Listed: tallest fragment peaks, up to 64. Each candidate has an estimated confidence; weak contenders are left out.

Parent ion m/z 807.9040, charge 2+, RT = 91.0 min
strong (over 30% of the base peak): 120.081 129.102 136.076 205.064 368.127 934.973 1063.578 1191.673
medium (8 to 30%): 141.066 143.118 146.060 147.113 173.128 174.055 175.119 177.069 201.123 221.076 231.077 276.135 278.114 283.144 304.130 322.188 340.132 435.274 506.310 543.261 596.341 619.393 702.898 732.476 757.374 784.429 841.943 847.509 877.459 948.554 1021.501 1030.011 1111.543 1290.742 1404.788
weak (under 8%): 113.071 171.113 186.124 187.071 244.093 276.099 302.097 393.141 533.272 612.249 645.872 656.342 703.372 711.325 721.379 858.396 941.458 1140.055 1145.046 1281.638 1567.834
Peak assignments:
* 221.08 = y2
* 757.37 = y8
* 941.46 = y10
* 187.07 = b2
* 244.09 = b3
* 1281.64 = b14
* 543.26 = b6-H2O
* 656.34 = b7-H2O
* 120.08 = Imm-F
Peptide candidates:
#1 GEGIGFLPSPPASAISD, probability 55%
#2 another sequence or form, probability 45%
Measured neutral mass: 1613.793 Da

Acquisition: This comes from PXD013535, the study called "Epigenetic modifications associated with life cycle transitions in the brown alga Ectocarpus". Derived from Ectocarpus siliculosus. Sample details: strain: Ec32; material: histones from isolated nuclei; extract: acid-extracted histones, SDS-PAGE gel band, protease digest. Peptides were generated by digestion with trypsin. Peptides were fragmented with HCD and the spectra were recorded on Q Exactive HF-X.